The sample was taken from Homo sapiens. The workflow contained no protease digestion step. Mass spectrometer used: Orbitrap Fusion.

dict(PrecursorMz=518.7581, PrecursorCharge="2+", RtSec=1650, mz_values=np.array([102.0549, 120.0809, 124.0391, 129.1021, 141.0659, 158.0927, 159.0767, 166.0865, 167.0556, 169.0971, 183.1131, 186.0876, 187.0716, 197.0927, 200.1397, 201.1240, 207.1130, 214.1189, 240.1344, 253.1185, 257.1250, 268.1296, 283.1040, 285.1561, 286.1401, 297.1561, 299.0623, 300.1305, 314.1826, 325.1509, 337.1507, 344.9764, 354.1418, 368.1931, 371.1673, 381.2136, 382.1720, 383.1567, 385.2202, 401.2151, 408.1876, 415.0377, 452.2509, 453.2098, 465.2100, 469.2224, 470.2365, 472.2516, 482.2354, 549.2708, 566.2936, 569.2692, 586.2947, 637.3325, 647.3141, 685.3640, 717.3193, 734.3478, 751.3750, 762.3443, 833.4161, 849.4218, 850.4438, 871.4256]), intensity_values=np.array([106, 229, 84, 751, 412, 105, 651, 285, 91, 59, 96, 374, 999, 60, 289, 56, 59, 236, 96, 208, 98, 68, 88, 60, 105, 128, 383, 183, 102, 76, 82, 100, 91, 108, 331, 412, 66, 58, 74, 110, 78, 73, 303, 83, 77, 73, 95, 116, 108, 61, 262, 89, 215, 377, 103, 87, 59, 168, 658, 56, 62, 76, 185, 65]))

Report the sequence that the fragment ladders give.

Precursor at m/z 518.7581 and 2+, hence neutral mass 1035.502 Da.

Take water plus a proton (19.018) as the start and read the y series from the C-terminus:
y1 166.0865: +147.0687 = F
y2 253.1185: +87.0320 = S
y3 381.2136: +128.0951 = K
y4 452.2509: +71.0373 = A
y5 566.2936: +114.0427 = N
y6 637.3325: +71.0389 = A
y7 751.3750: +114.0425 = N
y8 850.4438: +99.0688 = V
MH+ - last y ion: 186.07 = tentatively W, or A + D, or E + G, order unknown

b ladder from the N-terminus, baseline proton = 1.007:
b 187.0716: +186.0643 = tentatively W, or A + D, or E + G, order unknown
b 286.1401: +99.0685 = V
b 871.4256: +585.2855 = a gap that this step does not resolve
Last b ion to MH+ minus water: 147.07 = F

So far the sequence reads {186.0643}VNANAKSF, with masses in place of the unread parts.

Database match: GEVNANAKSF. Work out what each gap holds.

- GE: calculated 186.064, observed 186.0643
Its calculated mass is 1035.499 Da, and the precursor gives 1035.502.

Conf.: high, 99%
Explained peaks: 102.0549 is Imm-E | 120.0809 is Imm-F | 158.0927 is internal-NA-CO | 159.0767 is a2 | 166.0865 is y1 | 186.0876 is internal-NA | 187.0716 is b2 | 200.1397 is internal-AK | 214.1189 is internal-VN | 253.1185 is y2 | 257.1250 is internal-ANA | 268.1296 is b3-H2O | 285.1561 is internal-VNA | 286.1401 is b3 | 300.1305 is internal-NAN | 314.1826 is internal-NAK | 371.1673 is internal-NANA | 381.2136 is y3 | 382.1720 is b4-H2O | 383.1567 is b4-NH3 | 385.2202 is internal-ANAK | 401.2151 is internal-NAKS | 452.2509 is y4 | 453.2098 is b5-H2O | 549.2708 is y5-NH3 | 566.2936 is y5 | 637.3325 is y6 | 734.3478 is y7-NH3 | 751.3750 is y7 | 833.4161 is y8-NH3 | 850.4438 is y8 | 871.4256 is b9